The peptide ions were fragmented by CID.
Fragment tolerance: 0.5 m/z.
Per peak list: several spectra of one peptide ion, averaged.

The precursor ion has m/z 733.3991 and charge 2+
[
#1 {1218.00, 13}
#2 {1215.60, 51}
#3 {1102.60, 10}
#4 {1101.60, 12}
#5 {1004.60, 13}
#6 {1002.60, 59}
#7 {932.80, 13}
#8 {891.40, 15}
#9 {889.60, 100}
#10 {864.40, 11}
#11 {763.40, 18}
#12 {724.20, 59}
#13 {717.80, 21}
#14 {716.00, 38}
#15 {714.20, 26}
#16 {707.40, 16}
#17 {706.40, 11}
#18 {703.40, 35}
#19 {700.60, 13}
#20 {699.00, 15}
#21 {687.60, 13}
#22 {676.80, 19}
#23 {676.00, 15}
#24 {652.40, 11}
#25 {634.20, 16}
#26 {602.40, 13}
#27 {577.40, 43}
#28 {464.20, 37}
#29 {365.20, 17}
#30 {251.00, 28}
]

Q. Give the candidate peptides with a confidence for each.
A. LHNVIWTNELAR
Certainty: high

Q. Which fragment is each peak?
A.
y7	889.60
precursor-H2O++	724.20
y8	1002.60
y10	1215.60
b5	577.40
b4	464.20
y6	703.40
b2	251.00
y11++	676.80
b6	763.40
b3	365.20
y5	602.40
y9	1101.60
b7	864.40
y9 M+1	1102.60

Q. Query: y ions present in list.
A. y5, y6, y7, y8, y9, y10 and y11.

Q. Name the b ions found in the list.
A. b2, b3, b4, b5, b6 and b7.

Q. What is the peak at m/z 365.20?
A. The peak at m/z 365.20 is the ion b3, which here means the first 3 residues (LHN), charge 1+.